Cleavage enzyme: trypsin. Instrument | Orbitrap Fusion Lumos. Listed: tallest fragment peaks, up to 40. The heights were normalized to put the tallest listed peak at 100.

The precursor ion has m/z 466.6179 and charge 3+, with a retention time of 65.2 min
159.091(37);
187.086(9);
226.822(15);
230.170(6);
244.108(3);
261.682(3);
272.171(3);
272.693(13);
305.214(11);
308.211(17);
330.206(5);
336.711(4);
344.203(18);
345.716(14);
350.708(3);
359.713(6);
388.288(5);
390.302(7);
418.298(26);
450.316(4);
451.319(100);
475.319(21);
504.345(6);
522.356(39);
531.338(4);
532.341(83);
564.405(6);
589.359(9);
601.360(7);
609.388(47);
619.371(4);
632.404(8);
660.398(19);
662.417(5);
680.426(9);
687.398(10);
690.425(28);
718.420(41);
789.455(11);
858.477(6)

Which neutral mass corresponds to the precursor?
M = (m/z − 1.00728) × 3 = 1396.832 Da.

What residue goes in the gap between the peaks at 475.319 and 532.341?
The spacing of 57.022 matches glycine (G), whose residue mass is 57.021.

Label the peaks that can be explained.
ion	m/z
y1	451.319
y2	522.356
y2^2+	261.682
y3	609.388
y4	680.426
b1	418.298
b2	475.319
b3	532.341
b4	718.420
b5	789.455
y4-H2O	662.417
b6-H2O	858.477
a1	390.302
a3	504.345
a4	690.425
internal-GW	244.108
immonium W	159.091
whole tag	305.214

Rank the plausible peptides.
(tmtpro)-LGGWASAK(tmtpro)
Assignment confidence: near certain
Other contenders: none in contention

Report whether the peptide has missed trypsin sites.
Missed cleavages: none.